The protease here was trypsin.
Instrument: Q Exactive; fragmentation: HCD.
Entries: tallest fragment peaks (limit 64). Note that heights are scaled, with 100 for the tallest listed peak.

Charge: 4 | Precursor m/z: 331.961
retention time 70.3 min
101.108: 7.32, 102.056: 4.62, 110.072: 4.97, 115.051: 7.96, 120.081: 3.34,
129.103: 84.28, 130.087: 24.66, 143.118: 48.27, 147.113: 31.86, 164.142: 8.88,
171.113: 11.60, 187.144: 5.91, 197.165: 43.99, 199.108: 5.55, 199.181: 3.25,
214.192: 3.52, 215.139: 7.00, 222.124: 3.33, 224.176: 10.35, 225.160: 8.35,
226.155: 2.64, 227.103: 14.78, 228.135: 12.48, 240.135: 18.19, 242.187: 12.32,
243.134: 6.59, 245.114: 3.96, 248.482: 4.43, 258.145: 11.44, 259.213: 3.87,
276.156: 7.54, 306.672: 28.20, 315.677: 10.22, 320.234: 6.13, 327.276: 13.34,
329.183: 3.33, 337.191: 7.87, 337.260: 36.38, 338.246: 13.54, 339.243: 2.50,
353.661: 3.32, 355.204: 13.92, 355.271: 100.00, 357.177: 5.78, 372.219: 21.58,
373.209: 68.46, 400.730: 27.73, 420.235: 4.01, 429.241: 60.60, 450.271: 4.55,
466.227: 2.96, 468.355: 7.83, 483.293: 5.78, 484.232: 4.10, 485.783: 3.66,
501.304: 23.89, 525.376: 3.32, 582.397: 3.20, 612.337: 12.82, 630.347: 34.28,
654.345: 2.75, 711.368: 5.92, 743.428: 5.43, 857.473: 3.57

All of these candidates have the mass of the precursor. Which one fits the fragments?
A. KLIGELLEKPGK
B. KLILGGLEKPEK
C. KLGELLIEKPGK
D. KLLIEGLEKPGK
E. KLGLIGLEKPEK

Option B, KLILGGLEKPEK.

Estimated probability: 0.99
Peak identities:
y1+	147.11
y2+	276.16
y3+	373.21
y4+	501.30
y5+	630.35
y5++	315.68
y6+	743.43
y6++	372.22
y6+++	248.48
y7++	400.73
y8+	857.47
y8++	429.24
y9++	485.78
b2+	242.19
b3+	355.27
b4+	468.36
b5+	525.38
b6+	582.40
y1-H2O+	129.10
y1-NH3+	130.09
y2-H2O+	258.15
y4-H2O+	483.29
y5-H2O+	612.34
y5-H2O++	306.67
y8-H2O++	420.24
b2-H2O+	224.18
b2-NH3+	225.16
b3-H2O+	337.26
b3-NH3+	338.25
b7-H2O++	339.24
a1+	101.11
a2+	214.19
a3+	327.28
internal-GG	115.05
internal-LG-CO	143.12
internal-LG	171.11
internal-PE-CO	199.11
internal-LE-CO	215.14
internal-KP	226.16
internal-PE	227.10
internal-LGG	228.14
internal-LE	243.13
internal-GGLE	357.18
Imm-E	102.06